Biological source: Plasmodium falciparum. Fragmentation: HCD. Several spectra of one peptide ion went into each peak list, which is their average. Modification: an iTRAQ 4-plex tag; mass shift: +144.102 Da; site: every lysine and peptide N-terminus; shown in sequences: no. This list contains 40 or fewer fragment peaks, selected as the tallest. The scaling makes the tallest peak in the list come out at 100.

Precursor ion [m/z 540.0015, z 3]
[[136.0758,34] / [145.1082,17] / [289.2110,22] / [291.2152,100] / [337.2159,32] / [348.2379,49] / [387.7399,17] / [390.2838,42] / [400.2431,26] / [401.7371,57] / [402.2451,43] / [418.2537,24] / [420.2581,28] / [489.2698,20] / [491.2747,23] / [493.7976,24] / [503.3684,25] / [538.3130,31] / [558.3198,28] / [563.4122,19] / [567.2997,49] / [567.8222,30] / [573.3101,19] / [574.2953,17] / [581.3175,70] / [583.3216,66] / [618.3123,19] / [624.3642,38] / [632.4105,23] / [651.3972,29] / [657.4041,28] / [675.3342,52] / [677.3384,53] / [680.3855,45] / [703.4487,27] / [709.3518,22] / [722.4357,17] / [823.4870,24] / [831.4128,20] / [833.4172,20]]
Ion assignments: y1 (291.2152); b5^2 (401.7371); b5^2 M+1 (402.2451); y2 (390.2838); b4^2 (337.2159); b8^2 (558.3198); y5 (703.4487); y3 (503.3684); b7^2 (493.7976); y4 (632.4105); tag ion (145.1082)
Putative IDs:
* KGAQELAELVK | 0.99
PTMs: only the fixed ones; Chemical formula: C64[13C]9H128N17[15N]3O20; Bond coverage: 7 of 10; Stretches of unproven order: K1-Q4